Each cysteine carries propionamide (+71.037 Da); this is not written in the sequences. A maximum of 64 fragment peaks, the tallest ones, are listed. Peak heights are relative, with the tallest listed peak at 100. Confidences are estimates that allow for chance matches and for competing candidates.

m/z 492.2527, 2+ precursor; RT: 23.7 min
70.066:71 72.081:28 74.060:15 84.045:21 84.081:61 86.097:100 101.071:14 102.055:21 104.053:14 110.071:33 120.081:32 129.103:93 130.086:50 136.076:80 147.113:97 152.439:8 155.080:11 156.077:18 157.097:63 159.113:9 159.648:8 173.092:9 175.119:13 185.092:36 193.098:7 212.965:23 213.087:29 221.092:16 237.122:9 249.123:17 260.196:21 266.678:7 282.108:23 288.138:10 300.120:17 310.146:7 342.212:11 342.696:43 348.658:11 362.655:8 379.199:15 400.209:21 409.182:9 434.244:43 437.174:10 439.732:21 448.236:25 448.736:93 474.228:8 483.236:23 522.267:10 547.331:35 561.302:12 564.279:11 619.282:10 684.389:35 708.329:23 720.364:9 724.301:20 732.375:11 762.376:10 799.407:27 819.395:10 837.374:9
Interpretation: SPDHICIK
Confidence in the match: 0.99
Mods: only the fixed ones
Formula: C42H70N12O13S
Monoisotopic mass: 982.4906 Da
Backbone bonds with an ion: 7 of 7
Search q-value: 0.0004
Neutral mass: 982.491 Da
Specificity: one end was not made by the enzyme
Residues the ladder does not order: none
Annotation:
70.066 71 imm(P)
72.081 28 unknown
74.060 15 unknown
84.045 21 unknown
84.081 61 imm(K-NH3)
86.097 100 imm(L/I)
101.071 14 unknown
102.055 21 unknown
104.053 14 unknown
110.071 33 imm(H)
120.081 32 unknown
129.103 93 y1-H2O
130.086 50 y1-NH3
136.076 80 unknown
147.113 97 y1
152.439 8 unknown
155.080 11 unknown
156.077 18 unknown
157.097 63 a2
159.113 9 unknown
159.648 8 unknown
173.092 9 unknown
175.119 13 unknown
185.092 36 b2
193.098 7 unknown
212.965 23 unknown
213.087 29 int PD
221.092 16 unknown
237.122 9 unknown
249.123 17 unknown
260.196 21 y2
266.678 7 unknown
282.108 23 b3-H2O
288.138 10 int IC
300.120 17 b3
310.146 7 unknown
342.212 11 unknown
342.696 43 y5^2
348.658 11 unknown
362.655 8 b6^2
379.199 15 unknown
400.209 21 y6^2
409.182 9 a4
434.244 43 y3
437.174 10 b4
439.732 21 y7-H2O^2
448.236 25 unknown
448.736 93 y7^2
474.228 8 unknown
483.236 23 unknown
522.267 10 unknown
547.331 35 y4
561.302 12 unknown
564.279 11 unknown
619.282 10 unknown
684.389 35 y5
708.329 23 unknown
720.364 9 unknown
724.301 20 b6
732.375 11 unknown
762.376 10 unknown
799.407 27 y6
819.395 10 b7-H2O
837.374 9 unknown

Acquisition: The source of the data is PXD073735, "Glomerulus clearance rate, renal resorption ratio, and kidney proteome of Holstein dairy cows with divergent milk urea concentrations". Origin (species): Bos taurus. Experimental condition: strain: German Holstein; material: kidney cortex and medulla; medium: total mixed ration, 15% crude protein. Proteins were subjected to digestion with trypsin. The instrument used was Q Exactive HF.